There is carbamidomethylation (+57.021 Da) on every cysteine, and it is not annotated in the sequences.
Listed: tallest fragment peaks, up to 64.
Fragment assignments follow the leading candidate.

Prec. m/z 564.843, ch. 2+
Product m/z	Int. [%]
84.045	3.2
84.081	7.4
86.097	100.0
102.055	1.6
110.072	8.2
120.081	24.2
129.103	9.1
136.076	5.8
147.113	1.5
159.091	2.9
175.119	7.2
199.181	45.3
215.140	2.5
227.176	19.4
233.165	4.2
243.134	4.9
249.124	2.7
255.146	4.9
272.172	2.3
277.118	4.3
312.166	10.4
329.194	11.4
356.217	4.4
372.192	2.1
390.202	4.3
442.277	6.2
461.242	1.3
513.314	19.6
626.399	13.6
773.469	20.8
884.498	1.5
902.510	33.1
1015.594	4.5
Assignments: {"175.119": "y1+", "272.172": "y2+", "329.194": "y3+", "442.277": "y4+", "513.314": "y5+", "626.399": "y6+", "773.469": "y7+", "902.510": "y8+", "1015.594": "y9+", "227.176": "b2+", "356.217": "b3+", "255.146": "y2-NH3+", "312.166": "y3-NH3+", "884.498": "y8-H2O+", "199.181": "a2+", "215.140": "LE-CO internal", "243.134": "LE internal", "249.124": "EF-CO internal", "277.118": "EF internal", "372.192": "LEF-H2O internal", "390.202": "LEF internal", "461.242": "EFIA internal", "84.045": "immonium E-H2O", "86.097": "immonium L/I", "102.055": "immonium E", "120.081": "immonium F"}
Sequences that fit: {"LLEFIAIGPR": "very high"}
PTMs: none | Chemical formula: C54H89N13O13 | Monoisotopic mass: 1127.6703 Da | Bonds covered: 9 of 9 | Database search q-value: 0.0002 | Precursor neutral mass: 1127.671 Da

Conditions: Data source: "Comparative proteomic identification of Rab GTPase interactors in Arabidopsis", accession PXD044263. The specimen is from Arabidopsis thaliana. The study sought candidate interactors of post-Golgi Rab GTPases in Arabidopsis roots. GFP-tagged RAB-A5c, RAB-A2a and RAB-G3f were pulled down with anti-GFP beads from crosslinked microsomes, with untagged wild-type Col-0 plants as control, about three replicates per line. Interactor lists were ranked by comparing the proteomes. The sample: strain: Col-0; material: roots; treatment: naphthyl acetic acid; dose: 5 µM; time: 3 days after treatment (17 days growth); medium: 0.3x Murashige and Skoog, 1% sucrose, liquid; extract: anti-GFP co-immunoprecipitation of crosslinked microsomes. The protein sample was treated with trypsin for digestion. For these measurements the instrument was Q Exactive.